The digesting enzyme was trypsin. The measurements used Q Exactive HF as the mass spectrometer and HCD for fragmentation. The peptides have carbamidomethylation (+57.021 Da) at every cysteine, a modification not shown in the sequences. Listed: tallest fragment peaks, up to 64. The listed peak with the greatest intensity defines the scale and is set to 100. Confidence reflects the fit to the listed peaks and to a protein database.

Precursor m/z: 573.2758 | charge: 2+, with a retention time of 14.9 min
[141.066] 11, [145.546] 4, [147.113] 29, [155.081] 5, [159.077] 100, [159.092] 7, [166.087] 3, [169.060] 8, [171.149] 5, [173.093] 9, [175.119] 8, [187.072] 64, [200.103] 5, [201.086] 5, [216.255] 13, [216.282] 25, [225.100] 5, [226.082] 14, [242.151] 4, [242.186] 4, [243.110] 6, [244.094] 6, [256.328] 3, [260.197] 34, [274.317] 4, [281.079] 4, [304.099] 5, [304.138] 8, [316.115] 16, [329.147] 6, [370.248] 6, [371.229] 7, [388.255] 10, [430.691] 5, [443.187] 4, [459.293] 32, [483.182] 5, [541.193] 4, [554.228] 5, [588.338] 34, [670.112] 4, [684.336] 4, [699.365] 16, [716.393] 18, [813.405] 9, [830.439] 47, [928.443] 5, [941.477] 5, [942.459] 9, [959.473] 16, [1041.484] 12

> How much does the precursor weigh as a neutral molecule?
1144.537 Da, calculated as (m/z − 1.00728) × 2.

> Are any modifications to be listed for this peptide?
No, nothing to report.

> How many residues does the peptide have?
10 residues.

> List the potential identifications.
DAENQEAQLK
Estimated probability: 0.99

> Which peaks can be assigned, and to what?
147.113 y1 | 159.077 a2 | 169.060 b2-H2O | 173.093 internal AE-CO | 187.072 b2 | 200.103 internal AQ | 201.086 internal AE | 226.082 internal EN-H2O | 242.151 internal QL | 242.186 y2-H2O | 243.110 internal NQ | 244.094 internal EN | 260.197 y2 | 316.115 b3 | 329.147 internal QEA | 370.248 y3-H2O | 371.229 y3-NH3 | 388.255 y3 | 443.187 internal AENQ | 459.293 y4 | 541.193 b5-NH3 | 588.338 y5 | 699.365 y6-NH3 | 716.393 y6 | 813.405 y7-NH3 | 830.439 y7 | 941.477 y8-H2O | 942.459 y8-NH3 | 959.473 y8

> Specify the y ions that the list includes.
y1, y2, y3, y4, y5, y6, y7 and y8.

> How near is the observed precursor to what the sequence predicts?
Calculated m/z: 573.2753; error: +0.9 ppm.

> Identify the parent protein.
Nuclear migration protein nudC (NUDC, Q17QG2), residues 124 to 133.

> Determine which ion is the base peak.
The peak at m/z 159.077 is assigned to a2, which represents the first 2 residues (DA), charge 1+, minus CO.